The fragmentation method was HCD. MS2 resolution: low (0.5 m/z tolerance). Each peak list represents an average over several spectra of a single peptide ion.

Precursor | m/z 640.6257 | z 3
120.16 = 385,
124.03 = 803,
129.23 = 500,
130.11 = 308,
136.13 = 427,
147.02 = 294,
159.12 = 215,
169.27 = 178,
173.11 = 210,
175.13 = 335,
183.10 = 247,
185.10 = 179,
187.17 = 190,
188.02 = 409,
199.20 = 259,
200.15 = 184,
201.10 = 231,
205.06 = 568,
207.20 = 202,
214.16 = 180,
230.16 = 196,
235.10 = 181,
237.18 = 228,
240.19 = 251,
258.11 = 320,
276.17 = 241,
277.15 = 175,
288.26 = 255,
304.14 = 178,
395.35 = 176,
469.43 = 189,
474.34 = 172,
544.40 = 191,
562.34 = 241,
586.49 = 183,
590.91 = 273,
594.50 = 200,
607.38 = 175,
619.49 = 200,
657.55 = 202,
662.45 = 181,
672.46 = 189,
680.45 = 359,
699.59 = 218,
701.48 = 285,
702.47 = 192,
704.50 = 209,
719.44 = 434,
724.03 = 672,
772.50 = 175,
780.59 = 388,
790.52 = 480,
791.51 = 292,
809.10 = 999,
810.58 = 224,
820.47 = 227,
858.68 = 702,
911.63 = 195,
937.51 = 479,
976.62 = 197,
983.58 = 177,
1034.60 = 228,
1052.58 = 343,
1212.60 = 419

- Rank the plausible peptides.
  GM(ox)VGLSFC(cam)DFAGTREEK
Match probability: 99%

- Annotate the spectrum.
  {"imm(F)": 120.16, "y1-H2O": 129.23, "y1": 147.02, "b2-H2O": 187.17, "b2": 205.06, "y2": 276.17, "b3": 304.14, "y8++": 469.43, "b5": 474.34, "y5": 662.45, "b13++ or y11++": 680.45, "y6-H2O": 701.48, "y6": 719.44, "y12++": 724.03, "y7-H2O": 772.50, "y13++": 780.59, "y7": 790.52, "y7 isotope": 791.51, "y14++": 809.10, "y15++": 858.68, "y8": 937.51, "b9": 983.58, "y9": 1052.58, "y10": 1212.60}

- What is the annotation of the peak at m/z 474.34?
  Assignment for m/z 474.34: b5, i.e. the first 5 residues (GMVGL), charge 1+.

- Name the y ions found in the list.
  y1, y2, y5, y6, y7, y8, y9, y10, y12, y13, y14 and y15.

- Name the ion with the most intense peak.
  m/z 809.10 is due to y14++, that is, the last 14 residues (GLSFCDFAGTREEK), charge 2+.